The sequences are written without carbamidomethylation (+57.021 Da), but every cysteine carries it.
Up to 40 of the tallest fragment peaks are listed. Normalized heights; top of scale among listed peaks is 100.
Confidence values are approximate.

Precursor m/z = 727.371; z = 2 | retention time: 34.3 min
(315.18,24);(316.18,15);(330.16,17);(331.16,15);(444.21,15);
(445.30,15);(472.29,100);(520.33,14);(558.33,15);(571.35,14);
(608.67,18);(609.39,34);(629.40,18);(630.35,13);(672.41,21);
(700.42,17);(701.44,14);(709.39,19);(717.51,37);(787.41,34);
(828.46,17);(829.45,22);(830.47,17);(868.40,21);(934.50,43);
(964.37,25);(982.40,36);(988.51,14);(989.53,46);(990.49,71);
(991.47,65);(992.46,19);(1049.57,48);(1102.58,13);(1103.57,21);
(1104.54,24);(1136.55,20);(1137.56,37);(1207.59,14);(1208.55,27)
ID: YGALDFDTVPLSR
ID confidence: 99%
Species: Mycobacterium tuberculosis | Precursor neutral mass: 1452.727 Da | Residues whose order the peaks leave open: Y1-L4, P10-R13
Assigned peaks: 472.29 [y(4)], 520.33 [b(5)], 571.35 [y(5)], 672.41 [y(6)], 787.41 [y(7)], 934.50 [y(8)], 964.37 [b(9)-H2O], 982.40 [b(9)], 1049.57 [y(9)]

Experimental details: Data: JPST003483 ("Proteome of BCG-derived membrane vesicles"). This sample is of Mycobacterium tuberculosis variant bovis BCG origin. Sample conditions: strain: BCG; material: membrane vesicles; extract: SDS-PAGE in-gel tryptic digest. Proteins were proteolysed with trypsin. The instrument was LTQ Orbitrap Velos Pro. Fragment masses are of low resolution, good to about 0.5 m/z.